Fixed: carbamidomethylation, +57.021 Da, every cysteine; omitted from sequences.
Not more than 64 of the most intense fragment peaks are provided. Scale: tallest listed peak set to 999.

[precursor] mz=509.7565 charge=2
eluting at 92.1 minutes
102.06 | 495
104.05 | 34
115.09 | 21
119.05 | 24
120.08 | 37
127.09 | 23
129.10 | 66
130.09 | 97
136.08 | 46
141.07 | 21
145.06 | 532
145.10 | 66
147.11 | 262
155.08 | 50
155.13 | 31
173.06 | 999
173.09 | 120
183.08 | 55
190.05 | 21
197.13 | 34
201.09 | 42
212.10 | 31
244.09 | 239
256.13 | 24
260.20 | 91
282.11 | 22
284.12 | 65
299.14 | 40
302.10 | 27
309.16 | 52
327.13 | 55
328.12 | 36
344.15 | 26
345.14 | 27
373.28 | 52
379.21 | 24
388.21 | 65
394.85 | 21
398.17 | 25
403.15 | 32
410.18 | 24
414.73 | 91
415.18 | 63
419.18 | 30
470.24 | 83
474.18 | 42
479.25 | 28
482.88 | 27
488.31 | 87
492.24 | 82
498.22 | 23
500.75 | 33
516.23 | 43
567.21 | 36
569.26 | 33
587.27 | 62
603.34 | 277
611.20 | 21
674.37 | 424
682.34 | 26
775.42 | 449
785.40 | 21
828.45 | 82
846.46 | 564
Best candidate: [Carbamyl]-EATADDLIK - near certain
Modified residues: carbamylation on the N-terminus
Calculated monoisotopic mass: 1017.4979 Da
Bond coverage: 8 of 8
From protein: DNA damage-binding protein 1 (DDB1, Q16531)
Taxon: Homo sapiens
Residues the ladder does not order: none
Peaks accounted for: y1 = 147.11; y2 = 260.20; y3 = 373.28; y4 = 488.31; y5 = 603.34; y6 = 674.37; y7 = 775.42; y7²⁺ = 388.21; y8 = 846.46; b1 = 173.06; b2 = 244.09; b3 = 345.14; y1-H2O = 129.10; y1-NH3 = 130.09; y7-H2O²⁺ = 379.21; y8-H2O = 828.45; y8-H2O²⁺ = 414.73; b3-H2O = 327.13; b4-H2O = 398.17; a1 = 145.06; p-H2O²⁺ = 500.75; int(AT-CO) = 145.10; int(AT-H2O) = 155.08; int(AT) = 173.09; int(ADD) = 302.10; int(DDL) = 344.15; int(TADD) = 403.15; int(ADDL) = 415.18; imm(E) = 102.06

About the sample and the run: The sample was taken from Homo sapiens. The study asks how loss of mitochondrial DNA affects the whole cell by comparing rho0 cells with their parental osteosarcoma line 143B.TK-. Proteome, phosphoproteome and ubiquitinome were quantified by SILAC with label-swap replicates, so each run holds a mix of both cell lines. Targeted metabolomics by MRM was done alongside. Recorded for this sample: material: cells; strain: 143B.TK- and its rho0 derivative (mixed); method: SILAC labelling, Q Exactive; silac mix: rho0 cells versus parental 143B.TK- cells. Digestion: trypsin. Ions fragmented via HCD.